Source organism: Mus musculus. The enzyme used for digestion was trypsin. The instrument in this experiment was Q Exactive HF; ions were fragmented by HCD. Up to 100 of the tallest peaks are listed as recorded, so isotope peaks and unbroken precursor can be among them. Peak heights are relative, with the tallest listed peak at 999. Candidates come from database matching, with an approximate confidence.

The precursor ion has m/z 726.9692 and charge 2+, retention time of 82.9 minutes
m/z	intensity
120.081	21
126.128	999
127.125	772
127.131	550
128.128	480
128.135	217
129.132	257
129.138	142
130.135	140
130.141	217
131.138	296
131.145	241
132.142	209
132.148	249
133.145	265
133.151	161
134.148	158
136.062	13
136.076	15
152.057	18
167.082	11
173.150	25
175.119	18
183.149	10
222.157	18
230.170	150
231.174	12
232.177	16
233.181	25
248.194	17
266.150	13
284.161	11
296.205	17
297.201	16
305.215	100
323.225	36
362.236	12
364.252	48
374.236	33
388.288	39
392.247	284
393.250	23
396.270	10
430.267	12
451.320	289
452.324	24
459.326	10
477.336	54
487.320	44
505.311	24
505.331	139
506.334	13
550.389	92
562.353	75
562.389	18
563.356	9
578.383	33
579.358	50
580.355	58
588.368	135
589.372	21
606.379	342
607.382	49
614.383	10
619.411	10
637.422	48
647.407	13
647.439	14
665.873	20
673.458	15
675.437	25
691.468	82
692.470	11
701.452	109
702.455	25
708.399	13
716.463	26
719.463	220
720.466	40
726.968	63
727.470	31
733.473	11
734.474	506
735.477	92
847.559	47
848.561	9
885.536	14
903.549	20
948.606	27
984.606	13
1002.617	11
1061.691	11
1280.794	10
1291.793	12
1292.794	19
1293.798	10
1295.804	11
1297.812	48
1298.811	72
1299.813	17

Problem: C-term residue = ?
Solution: Lysine [K].

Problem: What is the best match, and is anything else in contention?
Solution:
1. [+304.2071]-SITLPSVK[+304.2071] | secure, 99%

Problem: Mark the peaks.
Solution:
tag reporter 126.13
tag reporter 127.13
tag reporter 127.13
tag reporter 128.13
tag reporter 128.14
tag reporter 129.13
tag reporter 129.14
tag reporter 130.14
tag reporter 130.14
tag reporter 131.14
tag reporter 131.15
tag reporter 132.14
tag reporter 132.15
tag reporter 133.15
tag reporter 133.15
tag reporter 134.15
internal PSV-H2O 266.15
internal PSV 284.16
cleaved tag 305.22
a1 364.25
b1 392.25
b1 isotope 393.25
y1 451.32
y1 isotope 452.32
a2 477.34
b2-H2O 487.32
b2 505.33
b2 isotope 506.33
y2 550.39
a3 578.38
b3-H2O 588.37
b3-H2O isotope 589.37
b3 606.38
b3 isotope 607.38
y3-H2O 619.41
y3 637.42
a4 691.47
a4 isotope 692.47
b4-H2O 701.45
b4-H2O isotope 702.46
y4-H2O 716.46
b4 719.46
b4 isotope 720.47
parent 2+ 726.97
parent 2+ isotope 727.47
y4 734.47
y4 isotope 735.48
y5 847.56
y5 isotope 848.56
b6-H2O 885.54
b6 903.55
y6 948.61
b7-H2O 984.61
b7 1002.62
y7 1061.69